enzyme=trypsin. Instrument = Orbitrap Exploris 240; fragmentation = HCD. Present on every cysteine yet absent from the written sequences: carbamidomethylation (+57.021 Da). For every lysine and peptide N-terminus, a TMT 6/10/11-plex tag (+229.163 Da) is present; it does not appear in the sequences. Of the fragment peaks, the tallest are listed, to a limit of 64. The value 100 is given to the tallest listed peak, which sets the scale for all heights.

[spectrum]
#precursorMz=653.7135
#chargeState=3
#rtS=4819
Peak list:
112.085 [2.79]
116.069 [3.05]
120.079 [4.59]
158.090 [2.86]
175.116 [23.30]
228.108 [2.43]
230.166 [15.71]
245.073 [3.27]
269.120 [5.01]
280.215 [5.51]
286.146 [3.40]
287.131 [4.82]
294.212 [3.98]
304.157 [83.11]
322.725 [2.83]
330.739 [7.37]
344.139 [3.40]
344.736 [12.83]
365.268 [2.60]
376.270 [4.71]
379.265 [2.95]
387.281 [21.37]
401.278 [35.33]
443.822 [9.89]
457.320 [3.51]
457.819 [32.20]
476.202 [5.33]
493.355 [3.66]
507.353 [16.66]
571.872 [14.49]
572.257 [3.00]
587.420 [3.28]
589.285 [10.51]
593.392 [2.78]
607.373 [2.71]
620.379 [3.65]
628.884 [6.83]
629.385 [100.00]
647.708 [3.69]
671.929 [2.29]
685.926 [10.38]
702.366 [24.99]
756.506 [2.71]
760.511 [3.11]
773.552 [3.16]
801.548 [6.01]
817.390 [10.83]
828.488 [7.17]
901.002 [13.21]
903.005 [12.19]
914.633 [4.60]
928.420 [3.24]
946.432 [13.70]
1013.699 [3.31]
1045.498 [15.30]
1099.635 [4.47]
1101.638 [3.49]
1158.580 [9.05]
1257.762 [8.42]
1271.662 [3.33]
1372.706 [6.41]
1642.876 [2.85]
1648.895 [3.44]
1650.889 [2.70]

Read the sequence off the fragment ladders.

A neutral mass of 1958.119 Da follows from the precursor at m/z 653.7135 with charge 3+.

y series, C-terminal residue first, counted from water plus a proton (19.018):
y1 175.116: +156.098 = R
y2 304.157: +129.041 = E
y4 476.202: +172.045 = a gap, perhaps D + G
y5 589.285: +113.083 = L/I
y6 702.366: +113.081 = L/I
y7 817.390: +115.024 = D
y8 946.432: +129.042 = E
y9 1045.498: +99.066 = V
y10 1158.580: +113.082 = L/I
y11 1271.662: +113.082 = L/I
y12 1372.706: +101.044 = T
Delta mass, final y ion to intact peptide (MH+): 586.42 = K(+229.16) with the terminal +229.16

Reading the b ions from the N-terminus, with a proton (1.007) as the start:
b1 587.420: +586.413 = K(+229.16) with the terminal +229.16
b3 801.548: +214.128 = a gap, perhaps L/I + T
b4 914.633: +113.085 = L/I
b5 1013.699: +99.066 = V
b7 1257.762: +244.063 = a gap, perhaps D + E

These steps get as far as KTLLVEDLL[172.045 Da]ER, leaving the gaps open. L = Leu or Ile.

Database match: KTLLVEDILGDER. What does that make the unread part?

- GD: calculated 172.048, observed 172.045
The whole peptide comes to 1958.145 Da, against 1958.119 measured.

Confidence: 99%
Ions assigned: y1 175.116; y2 304.157; y4 476.202; y5 589.285; y6 702.366; y7 817.390; y8 946.432; y9 1045.498; y10 1158.580; y11 1271.662; y12 1372.706; b1 587.420; b1^2+ 294.212; b2^2+ 344.736; b3 801.548; b3^2+ 401.278; b4 914.633; b4^2+ 457.819; b5 1013.699; b5^2+ 507.353; b6^2+ 571.872; b7 1257.762; b7^2+ 629.385; b8^2+ 685.926; b11^2+ 828.488; y1-17 158.090; y2-18 286.146; y2-17 287.131; y5-17 572.257; y8-18 928.420; b7-18^2+ 620.379; a3 773.552; p-18^3+ 647.708; internal ED 245.073; internal VED 344.139; imm. R-17 112.085; cleaved tag 230.166